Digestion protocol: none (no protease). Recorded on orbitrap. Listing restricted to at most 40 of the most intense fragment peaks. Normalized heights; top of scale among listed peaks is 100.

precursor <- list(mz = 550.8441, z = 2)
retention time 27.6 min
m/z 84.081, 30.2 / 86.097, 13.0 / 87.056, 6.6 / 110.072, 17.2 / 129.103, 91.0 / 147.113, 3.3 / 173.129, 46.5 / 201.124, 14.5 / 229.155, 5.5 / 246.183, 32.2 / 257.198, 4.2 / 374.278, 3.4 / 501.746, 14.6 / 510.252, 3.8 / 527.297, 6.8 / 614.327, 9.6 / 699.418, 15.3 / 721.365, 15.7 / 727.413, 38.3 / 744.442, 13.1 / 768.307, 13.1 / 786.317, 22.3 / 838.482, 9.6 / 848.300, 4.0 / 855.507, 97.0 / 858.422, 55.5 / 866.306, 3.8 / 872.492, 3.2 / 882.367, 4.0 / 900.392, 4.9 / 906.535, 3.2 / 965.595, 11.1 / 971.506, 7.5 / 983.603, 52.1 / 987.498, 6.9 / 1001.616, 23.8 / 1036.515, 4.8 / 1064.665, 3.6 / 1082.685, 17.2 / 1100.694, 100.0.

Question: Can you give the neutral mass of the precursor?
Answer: Multiplying (m/z − 1.00728) by 2 gives a neutral mass of 1099.674 Da.

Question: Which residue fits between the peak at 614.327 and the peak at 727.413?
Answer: Taking the difference yields 113.086, in agreement with leucine or isoleucine (L/I), residue mass 113.084.

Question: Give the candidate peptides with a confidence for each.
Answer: RLQESLKKV, probability 0.99

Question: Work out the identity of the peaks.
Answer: 84.081 Imm-K-NH3; 86.097 Imm-L/I; 229.155 y2-NH3; 246.183 y2; 374.278 y3; 527.297 b4; 614.327 b5; 699.418 a6; 727.413 b6; 838.482 b7-NH3; 855.507 b7; 965.595 b8-H2O; 983.603 b8

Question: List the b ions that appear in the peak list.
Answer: b4, b5, b6, b7 and b8.

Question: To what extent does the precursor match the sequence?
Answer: Calculated m/z: 550.8429; error: +2.1 ppm.

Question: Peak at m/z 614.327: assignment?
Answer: The peak at m/z 614.327 is assigned to b5, which represents the first 5 residues (RLQES), charge 1+.